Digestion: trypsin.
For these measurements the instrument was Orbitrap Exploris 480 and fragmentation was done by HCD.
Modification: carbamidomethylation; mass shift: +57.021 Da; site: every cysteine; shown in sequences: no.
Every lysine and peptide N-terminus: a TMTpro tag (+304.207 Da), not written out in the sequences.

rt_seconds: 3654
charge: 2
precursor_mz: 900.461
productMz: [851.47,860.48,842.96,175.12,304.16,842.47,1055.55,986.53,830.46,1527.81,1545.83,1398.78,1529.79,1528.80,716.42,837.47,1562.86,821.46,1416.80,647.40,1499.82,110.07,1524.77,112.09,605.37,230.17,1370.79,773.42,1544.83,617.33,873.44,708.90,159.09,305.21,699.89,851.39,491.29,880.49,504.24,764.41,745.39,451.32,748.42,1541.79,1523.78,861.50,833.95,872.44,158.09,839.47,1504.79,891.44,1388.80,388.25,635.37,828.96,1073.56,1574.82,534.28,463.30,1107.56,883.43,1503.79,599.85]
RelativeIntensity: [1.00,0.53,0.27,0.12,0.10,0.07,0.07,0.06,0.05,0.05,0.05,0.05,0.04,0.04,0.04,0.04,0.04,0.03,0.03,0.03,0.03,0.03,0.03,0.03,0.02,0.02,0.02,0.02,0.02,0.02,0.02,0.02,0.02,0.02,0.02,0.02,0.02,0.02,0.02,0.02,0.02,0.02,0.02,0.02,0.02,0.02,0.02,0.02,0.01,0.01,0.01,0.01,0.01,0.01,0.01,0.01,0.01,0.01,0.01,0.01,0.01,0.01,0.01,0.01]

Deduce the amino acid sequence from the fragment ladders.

The neutral mass of the precursor (m/z 900.461, 2+) is 1798.907 Da.

y ions, from the C-terminus, starting at water plus a proton (19.018):
y1 175.12: +156.10 = R
y2 304.16: +129.04 = E
y4 504.24: +200.08 = a gap that could be A + E
y5 617.33: +113.09 = L/I
y6 745.39: +128.06 = Q
y7 873.44: +128.05 = Q
y8 986.53: +113.09 = L/I
Going from the last y ion to the whole peptide (MH+): 813.38 = residues left unassigned

b series, N-terminal residue first, counted from a proton (1.007):
b1 491.29: +490.28 = W with the terminal +304.21
b2 647.40: +156.11 = R

Given the precursor mass, the b ion at 647.40 and the y ion at 986.53 break bonds that are 166.99 apart: S(+79.97)

So far the sequence reads WRS[Phospho]LQQL[gap 200.08]ER, with masses in place of the unread parts. Read L as L or I.

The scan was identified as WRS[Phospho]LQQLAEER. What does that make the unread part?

200.08: AE, 200.080 by calculation
The whole peptide comes to 1798.905 Da, against 1798.907 measured.

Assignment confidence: high, 99%
Ions assigned: R-NH3 immonium = 112.09 | y1-NH3 = 158.09 | W immonium = 159.09 | y1 = 175.12 | y2 = 304.16 | whole tag = 305.21 | a1 = 463.30 | b1 = 491.29 | y4 = 504.24 | b7-H3PO4^2 = 599.85 | y5 = 617.33 | b8-H3PO4^2 = 635.37 | b2 = 647.40 | b9-H3PO4^2 = 699.89 | b3-H3PO4 = 716.42 | y6 = 745.39 | b10-H3PO4^2 = 764.41 | prec-H3PO4^2 = 851.47 | y7 = 873.44 | y8 = 986.53 | b9-H3PO4 = 1398.78